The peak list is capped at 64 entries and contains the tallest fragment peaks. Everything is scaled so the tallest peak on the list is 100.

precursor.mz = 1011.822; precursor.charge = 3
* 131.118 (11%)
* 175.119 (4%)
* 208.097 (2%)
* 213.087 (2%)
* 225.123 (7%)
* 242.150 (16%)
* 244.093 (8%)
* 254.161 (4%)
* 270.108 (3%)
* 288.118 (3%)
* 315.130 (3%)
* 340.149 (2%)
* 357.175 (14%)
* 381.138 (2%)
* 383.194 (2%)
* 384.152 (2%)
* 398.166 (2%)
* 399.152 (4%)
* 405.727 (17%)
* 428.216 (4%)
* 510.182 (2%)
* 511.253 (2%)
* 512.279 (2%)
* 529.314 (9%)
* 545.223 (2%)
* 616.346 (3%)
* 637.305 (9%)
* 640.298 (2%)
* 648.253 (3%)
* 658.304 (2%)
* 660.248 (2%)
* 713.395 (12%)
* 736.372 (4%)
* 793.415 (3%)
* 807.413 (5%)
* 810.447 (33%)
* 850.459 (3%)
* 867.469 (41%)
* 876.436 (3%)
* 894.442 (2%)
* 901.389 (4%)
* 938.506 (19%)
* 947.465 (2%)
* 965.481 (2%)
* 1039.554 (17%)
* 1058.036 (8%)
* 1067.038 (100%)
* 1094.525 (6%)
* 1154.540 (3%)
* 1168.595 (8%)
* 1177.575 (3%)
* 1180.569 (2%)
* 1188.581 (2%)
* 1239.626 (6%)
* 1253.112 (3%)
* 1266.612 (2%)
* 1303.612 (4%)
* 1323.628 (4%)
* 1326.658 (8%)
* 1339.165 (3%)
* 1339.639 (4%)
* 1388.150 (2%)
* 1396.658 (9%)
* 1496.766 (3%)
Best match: LQDATEQDPRPGNDVASAETAGPPSPSGIR (confidence 0.99)
Modified residues: none
Chemical formula: C125H201N39O49
Intensity explained: 83%
Backbone bonds with an ion: 19 of 29
Matched peaks: y1+ at 175.119 | y5+ at 529.314 | y6+ at 616.346 | y7+ at 713.395 | y8+ at 810.447 | y8++ at 405.727 | y9+ at 867.469 | y10+ at 938.506 | y11+ at 1039.554 | y12+ at 1168.595 | y13+ at 1239.626 | y14+ at 1326.658 | y16+ at 1496.766 | y22++ at 1067.038 | y24++ at 1188.581 | y25++ at 1253.112 | y28++ at 1396.658 | b2+ at 242.150 | b3+ at 357.175 | b4+ at 428.216 | b6+ at 658.304 | b8+ at 901.389 | b10+ at 1154.540 | y5-NH3+ at 512.279 | y8-NH3+ at 793.415 | y22-H2O++ at 1058.036 | y28-NH3++ at 1388.150 | b2-NH3+ at 225.123 | b3-NH3+ at 340.149 | b5-H2O+ at 511.253 | b6-H2O+ at 640.298 | int(DP) at 213.087 | int(QD) at 244.093 | int(PR) at 254.161 | int(DAT-H2O) at 270.108 | int(DAT) at 288.118 | int(QDA) at 315.130 | int(PGND) at 384.152 | int(PRPGND) at 637.305

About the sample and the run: The sample: run type: standard. Ion dissociation was performed by HCD. Origin: chemical peptide synthesis.